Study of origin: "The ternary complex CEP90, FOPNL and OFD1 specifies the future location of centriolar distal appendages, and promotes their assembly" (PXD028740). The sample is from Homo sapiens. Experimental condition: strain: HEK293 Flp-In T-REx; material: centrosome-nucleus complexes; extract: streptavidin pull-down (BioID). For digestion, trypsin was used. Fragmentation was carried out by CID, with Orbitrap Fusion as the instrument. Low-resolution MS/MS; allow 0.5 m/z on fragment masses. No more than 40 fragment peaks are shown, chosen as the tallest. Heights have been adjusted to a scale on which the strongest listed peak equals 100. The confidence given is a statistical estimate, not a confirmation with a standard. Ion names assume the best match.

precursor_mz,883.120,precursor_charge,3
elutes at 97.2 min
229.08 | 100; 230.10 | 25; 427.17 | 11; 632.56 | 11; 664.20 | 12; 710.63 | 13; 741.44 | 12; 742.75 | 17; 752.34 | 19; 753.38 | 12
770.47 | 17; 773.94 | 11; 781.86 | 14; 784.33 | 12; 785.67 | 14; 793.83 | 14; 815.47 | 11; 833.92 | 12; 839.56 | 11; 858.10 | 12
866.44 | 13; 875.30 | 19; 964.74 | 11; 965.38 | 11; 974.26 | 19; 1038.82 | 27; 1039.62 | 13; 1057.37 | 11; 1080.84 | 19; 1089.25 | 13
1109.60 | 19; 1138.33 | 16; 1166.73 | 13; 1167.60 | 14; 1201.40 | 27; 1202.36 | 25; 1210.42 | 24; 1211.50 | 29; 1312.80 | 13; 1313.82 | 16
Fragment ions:
m/z 229.08: y2
m/z 741.44: b6
m/z 1109.60: b10
m/z 1166.73: b11
m/z 632.56: b12²⁺
m/z 710.63: b14²⁺
m/z 974.26: b19²⁺
m/z 1038.82: b20²⁺
m/z 1089.25: b21²⁺
m/z 1210.42: b23²⁺
m/z 1201.40: b23-H2O²⁺
Best match: NQQLKEPEAAGPVGTEPTVETLEPL 90%
Modifications: none
Formula: C115H187N29O42
Calculated mass: 2646.3388 Da
Bonds covered: 9 of 24
Protein: DNA-directed RNA polymerase I subunit RPA34 (POLR1G, O15446)
Protein positions: 218-242
Taxon: Homo sapiens
Observed mass: 2646.338 Da
Order taken from the database: N1-E6, P7-A10, V13-G14, T15-V19, L22-E23, P24-L25